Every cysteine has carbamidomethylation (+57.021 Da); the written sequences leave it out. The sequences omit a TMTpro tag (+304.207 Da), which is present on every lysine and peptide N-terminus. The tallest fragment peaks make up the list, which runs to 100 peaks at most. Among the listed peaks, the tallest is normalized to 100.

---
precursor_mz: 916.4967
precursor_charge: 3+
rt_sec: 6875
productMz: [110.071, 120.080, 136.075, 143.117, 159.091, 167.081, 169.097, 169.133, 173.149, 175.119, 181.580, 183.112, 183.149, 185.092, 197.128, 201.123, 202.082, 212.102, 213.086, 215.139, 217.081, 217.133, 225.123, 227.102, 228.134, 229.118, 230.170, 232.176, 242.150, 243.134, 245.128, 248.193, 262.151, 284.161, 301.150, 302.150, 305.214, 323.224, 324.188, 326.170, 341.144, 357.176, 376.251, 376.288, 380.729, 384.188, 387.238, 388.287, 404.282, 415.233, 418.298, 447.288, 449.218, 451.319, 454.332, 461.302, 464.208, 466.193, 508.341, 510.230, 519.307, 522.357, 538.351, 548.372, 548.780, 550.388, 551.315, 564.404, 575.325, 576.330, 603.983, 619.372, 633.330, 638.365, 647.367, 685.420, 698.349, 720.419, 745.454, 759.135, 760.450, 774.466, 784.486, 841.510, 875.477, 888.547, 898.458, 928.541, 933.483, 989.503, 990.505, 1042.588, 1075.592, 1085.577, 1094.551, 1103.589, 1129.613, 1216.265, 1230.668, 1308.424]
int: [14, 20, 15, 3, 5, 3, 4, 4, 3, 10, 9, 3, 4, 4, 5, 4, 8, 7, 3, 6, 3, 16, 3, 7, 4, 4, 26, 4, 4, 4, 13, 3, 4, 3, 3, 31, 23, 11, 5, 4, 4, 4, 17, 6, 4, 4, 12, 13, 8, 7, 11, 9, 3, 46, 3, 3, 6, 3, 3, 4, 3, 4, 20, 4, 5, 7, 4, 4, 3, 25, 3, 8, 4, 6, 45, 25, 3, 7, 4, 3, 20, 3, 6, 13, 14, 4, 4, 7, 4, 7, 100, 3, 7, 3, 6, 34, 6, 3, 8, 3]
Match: AAEAIDDIPFGITSNSGVFSK 99%
Mods: only the fixed ones
Molecular formula: C111[13C]14H197N25[15N]4O39
Calculated mass: 2746.4675 Da
Intensity explained: 60%
Taxon: Mus musculus
Cleavage: one end was not made by the enzyme
Annotated peaks: 451.319 is y1+, 538.351 is y2+, 685.420 is y3+, 784.486 is y4+, 841.510 is y5+, 928.541 is y6+, 1042.588 is y7+, 1129.613 is y8+, 1230.668 is y9+, 376.251 is b1+, 447.288 is b2+, 576.330 is b3+, 647.367 is b4+, 760.450 is b5+, 875.477 is b6+, 990.505 is b7+, 1103.589 is b8+, 1085.577 is b8-H2O+, 619.372 is a4+, 1075.592 is a8+, 197.128 is internal IT-H2O, 201.123 is internal ID-CO, 202.082 is internal SN, 215.139 is internal IT, 217.133 is internal PF-CO, 229.118 is internal ID, 245.128 is internal PF, 302.150 is internal PFG, 326.170 is internal DIP, 415.233 is internal IPFG, 120.080 is imm F, 305.214 is intact tag

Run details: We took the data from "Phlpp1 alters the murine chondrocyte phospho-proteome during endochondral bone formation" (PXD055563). The sample originates from Mus musculus. Recorded for this sample: material: chondrocytes; extract: total protein (unenriched); fraction: 05. Peptides were produced with trypsin as the protease. Data were collected on Orbitrap Fusion Lumos.